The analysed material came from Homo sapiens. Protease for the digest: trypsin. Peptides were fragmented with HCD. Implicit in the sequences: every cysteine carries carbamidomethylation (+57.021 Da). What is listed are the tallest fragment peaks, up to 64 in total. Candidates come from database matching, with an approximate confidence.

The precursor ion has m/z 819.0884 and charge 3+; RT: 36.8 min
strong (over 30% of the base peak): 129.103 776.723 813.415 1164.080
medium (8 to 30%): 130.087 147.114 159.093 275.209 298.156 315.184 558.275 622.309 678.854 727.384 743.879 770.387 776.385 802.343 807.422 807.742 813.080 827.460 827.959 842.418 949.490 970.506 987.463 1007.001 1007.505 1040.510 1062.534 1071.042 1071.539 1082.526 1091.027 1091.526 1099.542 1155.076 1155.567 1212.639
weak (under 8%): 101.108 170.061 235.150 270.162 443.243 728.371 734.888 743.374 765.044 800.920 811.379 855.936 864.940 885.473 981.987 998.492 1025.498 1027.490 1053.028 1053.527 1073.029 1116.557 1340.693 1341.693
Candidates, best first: {"KWQDEDGKKQLEKDFSSMKK": "99%"}
Modifications: none
Molecular formula: C107H171N29O35S
Calculated monoisotopic mass: 2454.2213 Da
Share of listed intensity explained: 87%
Backbone bonds with an ion: 16 of 19
Protein: Large ribosomal subunit protein uL3 (RPL3, P39023)
Location: 136-155
Order not shown by the fragments: E5-D6, G7-K8, F15-S16
Assigned peaks: 129.103 = y1-H2O | 813.415 = p-NH3³⁺ | 776.723 = y19³⁺ isotope | 1164.080 = y19²⁺ | 1091.526 = b18²⁺ isotope | 1071.539 = y18²⁺ isotope | 147.114 = y1 | 298.156 = b2-NH3 | 1155.567 = y19-NH3²⁺ | 776.385 = y19³⁺ | 813.080 = p-H2O³⁺ | 1062.534 = y18-NH3²⁺ | 1071.042 = y18²⁺ | 1007.505 = y17²⁺ isotope | 1091.027 = b18²⁺ | 558.275 = b4 | 827.959 = y14²⁺ isotope | 159.093 = Imm-W | 970.506 = y8 | 827.460 = y14²⁺ | 842.418 = y7 | 802.343 = b6 | 1099.542 = y9 | 727.384 = y6 | 275.209 = y2 | 807.422 = b13²⁺ | 1007.001 = y17²⁺ | 622.309 = b10²⁺ | 1155.076 = b19²⁺ | 949.490 = y16²⁺ | 315.184 = b2 | 1082.526 = y9-NH3 | 743.879 = b12²⁺ isotope | 678.854 = b11²⁺ | 1212.639 = y10 | 987.463 = b8 | 130.087 = y1-NH3 | 743.374 = b12²⁺ | 864.940 = b14²⁺ | 1341.693 = y11 isotope | 101.108 = a1 | 443.243 = b3 | 998.492 = y17-NH3²⁺ | 1340.693 = y11 | 855.936 = b14-H2O²⁺ | 1025.498 = b17²⁺ | 981.987 = b16²⁺